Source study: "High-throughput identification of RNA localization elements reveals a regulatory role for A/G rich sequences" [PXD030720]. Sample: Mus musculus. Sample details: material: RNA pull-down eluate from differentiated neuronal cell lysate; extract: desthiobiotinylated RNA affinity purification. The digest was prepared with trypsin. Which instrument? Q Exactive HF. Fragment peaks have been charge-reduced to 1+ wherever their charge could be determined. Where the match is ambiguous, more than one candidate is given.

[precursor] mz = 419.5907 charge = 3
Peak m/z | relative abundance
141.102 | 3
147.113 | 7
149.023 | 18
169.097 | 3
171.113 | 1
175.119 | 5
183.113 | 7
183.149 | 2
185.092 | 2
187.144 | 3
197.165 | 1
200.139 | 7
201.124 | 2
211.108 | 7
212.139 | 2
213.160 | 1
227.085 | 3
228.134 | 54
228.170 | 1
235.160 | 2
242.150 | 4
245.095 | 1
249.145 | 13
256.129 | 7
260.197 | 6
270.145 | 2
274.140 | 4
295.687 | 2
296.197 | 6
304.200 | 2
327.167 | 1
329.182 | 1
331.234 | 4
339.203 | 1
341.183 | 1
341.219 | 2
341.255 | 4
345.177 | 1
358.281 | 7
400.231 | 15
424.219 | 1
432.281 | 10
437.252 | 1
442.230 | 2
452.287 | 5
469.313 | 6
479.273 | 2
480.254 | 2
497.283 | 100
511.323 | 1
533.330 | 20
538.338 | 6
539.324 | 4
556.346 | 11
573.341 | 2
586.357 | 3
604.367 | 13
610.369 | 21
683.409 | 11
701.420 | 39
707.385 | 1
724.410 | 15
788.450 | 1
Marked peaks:
147.113 → y1+
260.197 → y2+
331.234 → y3+
432.281 → y4+
533.330 → y5+
604.367 → y6+
701.420 → y7+
788.450 → y8+
228.170 → b2+
341.255 → b3+
469.313 → b4+
235.160 → b4++
556.346 → b5+
586.357 → y6-H2O+
683.409 → y7-H2O+
452.287 → b4-NH3+
538.338 → b5-H2O+
539.324 → b5-NH3+
256.129 → int(SPA)
270.145 → int(PAT)
274.140 → int(ATT)
329.182 → int(LQS)
341.219 → int(VLQ)
345.177 → int(ATTA)
442.230 → int(PATTA)
Likeliest peptide: KVLQSPATTALK (0.99)
Modified residues: none
Theoretical neutral mass: 1255.7500 Da
Mass error: +0.2 ppm
Intensity explained: 35%
Cleavages seen: 10 of 11
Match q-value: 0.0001
Protein match: Polyribonucleotide nucleotidyltransferase 1, mitochondrial (Pnpt1, Q8K1R3)
Species: Mus musculus